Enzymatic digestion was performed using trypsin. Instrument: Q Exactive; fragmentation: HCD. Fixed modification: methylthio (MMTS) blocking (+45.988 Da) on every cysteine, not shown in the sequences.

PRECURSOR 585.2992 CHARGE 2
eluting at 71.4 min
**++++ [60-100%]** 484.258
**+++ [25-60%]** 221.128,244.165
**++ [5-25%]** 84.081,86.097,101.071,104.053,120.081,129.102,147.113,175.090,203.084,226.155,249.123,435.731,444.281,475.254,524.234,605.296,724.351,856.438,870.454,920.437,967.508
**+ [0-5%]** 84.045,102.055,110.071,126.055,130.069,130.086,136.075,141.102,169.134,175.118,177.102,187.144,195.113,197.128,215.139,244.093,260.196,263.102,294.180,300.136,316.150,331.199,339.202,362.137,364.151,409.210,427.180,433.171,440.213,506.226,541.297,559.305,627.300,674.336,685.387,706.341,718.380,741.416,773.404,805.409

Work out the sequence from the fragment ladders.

At charge 2+, a precursor m/z of 585.2992 gives a neutral mass of 1168.584 Da.

Here is the y series, read from the C-terminus and starting from water plus a proton (19.018):
y1 147.113: +128.095 = K
y2 244.165: +97.052 = P
y3 331.199: +87.034 = S
y4 444.281: +113.082 = L/I
y5 559.305: +115.024 = D
y6 674.336: +115.031 = D
y7 773.404: +99.068 = V
y8 870.454: +97.050 = P
y9 967.508: +97.054 = P
Delta mass, final y ion to intact peptide (MH+): 202.08 = maybe A + M, or T + T; order not shown

The b ladder begins at 1.007 (a proton) and is read from the N-terminus:
b2 203.084: +202.077 = maybe A + M, or D + S, or T + T; order not shown
b3 300.136: +97.052 = P

Sequence with mass gaps: <gap 202.077>PPVDDLSPK. Any L could be I.

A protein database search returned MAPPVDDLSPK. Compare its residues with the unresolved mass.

202.077 = MA (calculated 202.078)
The whole peptide comes to 1168.580 Da, against 1168.584 measured.

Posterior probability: 99%
Marked peaks: 84.081 imm. K-NH3, 86.097 imm. L/I, 104.053 imm. M, 129.102 y1-H2O, 130.086 y1-NH3, 147.113 y1, 169.134 internal PV-CO, 175.090 a2, 195.113 internal PP, 197.128 internal PV, 203.084 b2, 226.155 y2-H2O, 244.165 y2, 294.180 internal PPV, 300.136 b3, 316.150 internal DLS, 331.199 y3, 409.210 internal PPVD, 427.180 internal PVDD, 435.731 y8^2+, 444.281 y4, 475.254 y9-H2O^2+, 484.258 y9^2+, 524.234 internal PPVDD, 541.297 y5-H2O, 559.305 y5, 627.300 internal PVDDLS, 674.336 y6, 773.404 y7, 870.454 y8, 967.508 y9